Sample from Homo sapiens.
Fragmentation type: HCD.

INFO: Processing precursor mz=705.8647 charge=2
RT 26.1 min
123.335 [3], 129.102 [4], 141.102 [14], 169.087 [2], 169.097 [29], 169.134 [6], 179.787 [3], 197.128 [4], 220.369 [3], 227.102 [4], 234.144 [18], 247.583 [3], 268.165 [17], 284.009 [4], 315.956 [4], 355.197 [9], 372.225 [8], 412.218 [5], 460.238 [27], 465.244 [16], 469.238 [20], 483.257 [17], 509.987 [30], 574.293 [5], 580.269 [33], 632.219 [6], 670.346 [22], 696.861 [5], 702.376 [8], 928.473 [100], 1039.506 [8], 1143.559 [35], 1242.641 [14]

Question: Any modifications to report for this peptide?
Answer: Modifications to report: none.

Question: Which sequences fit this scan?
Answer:
1. APVSQPENKPESK, 99%

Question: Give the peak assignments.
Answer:
m/z 234.14: y2+ +SK
m/z 460.24: y4+ +PE
m/z 702.38: y6+ +NK
m/z 928.47: y8+ +PE
m/z 1143.56: y10+ +SQ
m/z 1242.64: y11+ +V
m/z 670.35: y12++ +P
m/z 169.10: b2+ +AP
m/z 268.17: b3+ +V
m/z 355.20: b4+ +S
m/z 483.26: b5+ +Q
m/z 129.10: y1-H2O+
m/z 1039.51: y9-NH3+
m/z 465.24: b5-H2O+
m/z 141.10: a2+
m/z 696.86: prec-H2O++
m/z 169.13: int. PV-CO
m/z 197.13: int. PV
m/z 227.10: int. PE
m/z 412.22: int. PVSQ
m/z 469.24: int. PENK

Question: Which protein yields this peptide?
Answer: BAG family molecular chaperone regulator 3 (BAG3, O95817), residues 312 to 324.

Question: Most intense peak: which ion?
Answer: m/z 928.473 corresponds to y8+, i.e. the last 8 residues (PENKPESK), charge 1+.